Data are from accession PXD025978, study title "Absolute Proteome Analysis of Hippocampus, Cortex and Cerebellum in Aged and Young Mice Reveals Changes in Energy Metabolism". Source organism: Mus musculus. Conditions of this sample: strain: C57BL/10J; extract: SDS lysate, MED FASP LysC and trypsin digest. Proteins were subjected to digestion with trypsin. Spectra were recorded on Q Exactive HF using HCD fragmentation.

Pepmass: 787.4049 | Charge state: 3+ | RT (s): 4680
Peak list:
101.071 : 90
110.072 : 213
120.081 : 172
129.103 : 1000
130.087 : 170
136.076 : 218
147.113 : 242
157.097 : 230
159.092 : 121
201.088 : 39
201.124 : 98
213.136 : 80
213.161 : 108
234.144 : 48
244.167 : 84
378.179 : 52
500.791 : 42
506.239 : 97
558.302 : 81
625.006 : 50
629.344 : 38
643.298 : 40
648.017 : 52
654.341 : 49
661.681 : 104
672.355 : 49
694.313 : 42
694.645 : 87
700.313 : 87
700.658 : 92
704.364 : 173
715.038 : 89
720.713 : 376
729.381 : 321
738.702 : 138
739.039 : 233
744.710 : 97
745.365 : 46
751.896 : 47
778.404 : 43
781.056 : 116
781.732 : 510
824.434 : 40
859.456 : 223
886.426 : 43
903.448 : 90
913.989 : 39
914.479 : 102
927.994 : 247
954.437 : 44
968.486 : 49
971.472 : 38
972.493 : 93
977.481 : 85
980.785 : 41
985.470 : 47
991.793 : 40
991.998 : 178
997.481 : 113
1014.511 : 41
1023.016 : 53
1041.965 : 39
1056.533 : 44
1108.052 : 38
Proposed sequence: AEVRLQFRDVAGDIFHQQCK
Chance of being right: 0.90
Other contenders: none in contention
Modifications: none
Formula: C103H162N32O30S
Share of listed intensity explained: 54%
Bonds covered: 8 of 19
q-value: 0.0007
Species: Mus musculus
Neutral mass: 2359.193 Da
Order taken from the database: A1-E2, V3-R8, V10-D13, I14-F15, Q18-C19
Ion assignments: y1 (147.113), y3 (378.179), y4 (506.239), y5 (643.298), y7 (903.448), y18³⁺ (720.713), b2 (201.088), b8²⁺ (500.791), b9²⁺ (558.302), b13²⁺ (729.381), b15²⁺ (859.456), b16²⁺ (927.994), b17²⁺ (991.998), y1-H2O (129.103), y1-NH3 (130.087), y7-NH3 (886.426), parent-NH3³⁺ (781.732), imm Q (101.071), imm H (110.072), imm F (120.081)